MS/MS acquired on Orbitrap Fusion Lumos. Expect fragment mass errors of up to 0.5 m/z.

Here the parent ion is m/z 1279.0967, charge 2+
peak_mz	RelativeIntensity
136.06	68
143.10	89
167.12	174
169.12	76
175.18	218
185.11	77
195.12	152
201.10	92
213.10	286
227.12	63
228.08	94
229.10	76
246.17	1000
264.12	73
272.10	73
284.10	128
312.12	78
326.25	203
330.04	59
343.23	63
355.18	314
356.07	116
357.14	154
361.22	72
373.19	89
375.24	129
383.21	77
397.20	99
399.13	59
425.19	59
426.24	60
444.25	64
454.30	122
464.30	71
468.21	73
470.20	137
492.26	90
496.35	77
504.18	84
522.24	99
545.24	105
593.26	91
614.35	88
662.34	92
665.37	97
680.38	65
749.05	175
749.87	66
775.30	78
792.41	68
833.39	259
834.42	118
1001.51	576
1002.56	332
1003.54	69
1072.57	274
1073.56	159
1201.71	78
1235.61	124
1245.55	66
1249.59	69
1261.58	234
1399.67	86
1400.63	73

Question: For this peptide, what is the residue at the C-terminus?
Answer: Residue: arginine (R).

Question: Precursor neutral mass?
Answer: Mass (neutral) 2556.179 Da, computed as (m/z − 1.00728) × 2.

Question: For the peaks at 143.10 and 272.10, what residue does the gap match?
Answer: Delta = 129.00; match: glutamate (E) (residue mass 129.04).

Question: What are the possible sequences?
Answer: AAETVPDLPS(ph)PPTEAPAPASNTSTR (fairly high, 95%) or AAET(ph)VPDLPSPPTEAPAPASNTSTR (very low, 5%)

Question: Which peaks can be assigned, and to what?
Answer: {"y10": 1001.51, "y10 M+1": 1002.56, "b4-18": 355.18, "y11": 1072.57, "y8": 833.39, "y1": 175.18, "y15^2": 749.05, "y11 M+1": 1073.56, "b5-18": 454.30, "y8 M+1": 834.42, "y6": 665.37, "b4": 373.19, "b2": 143.10, "y14": 1399.67, "y12": 1201.71, "b3": 272.10, "y14 M+1": 1400.63, "y4": 464.30, "a5": 444.25}